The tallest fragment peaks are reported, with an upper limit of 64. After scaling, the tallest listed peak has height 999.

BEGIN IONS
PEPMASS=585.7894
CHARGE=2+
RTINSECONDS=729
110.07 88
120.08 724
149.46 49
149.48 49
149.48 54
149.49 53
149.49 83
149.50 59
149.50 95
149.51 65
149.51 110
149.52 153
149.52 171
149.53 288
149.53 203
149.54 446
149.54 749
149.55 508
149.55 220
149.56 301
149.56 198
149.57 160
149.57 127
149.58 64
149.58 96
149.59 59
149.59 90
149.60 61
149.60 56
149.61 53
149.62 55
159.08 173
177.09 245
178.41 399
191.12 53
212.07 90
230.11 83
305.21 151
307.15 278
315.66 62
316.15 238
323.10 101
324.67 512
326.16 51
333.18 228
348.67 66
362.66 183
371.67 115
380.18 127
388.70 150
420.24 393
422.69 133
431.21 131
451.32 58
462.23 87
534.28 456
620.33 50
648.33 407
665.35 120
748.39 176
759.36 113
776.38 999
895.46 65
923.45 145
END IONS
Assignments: y2 at 177.09, b1 at 420.24, b2 at 534.28, b3 at 648.33, b4 at 776.38, b5 at 923.45, y2-H2O at 159.08, y3-H2O at 230.11, b4-NH3 at 759.36, a3 at 620.33, a4 at 748.39, a5 at 895.46, imm F at 120.08, cleaved tag at 305.21
Assignment: (tmtpro)-DNNQFASA - 0.99
Elemental formula: C43[13C]7H76N12[15N]2O18; Calculated mass: 1169.5638 Da; Error: +0.4 ppm; Share of listed intensity explained: 34%; Termini: one end was not made by the enzyme; Stretches of unproven order: S7-A8

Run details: Sample from Homo sapiens. Conditions of this sample: strain: HCT116; material: cell lysate; extract: soluble fraction after 48-58 °C heat gradient; multiplexed treatments: water control, O-acetyl-ADP-ribose, ADP-ribose, nicotinamide, NAD, AMP (1 mM each). Proteins were digested with trypsin. These are HCD spectra acquired on Orbitrap Fusion Lumos.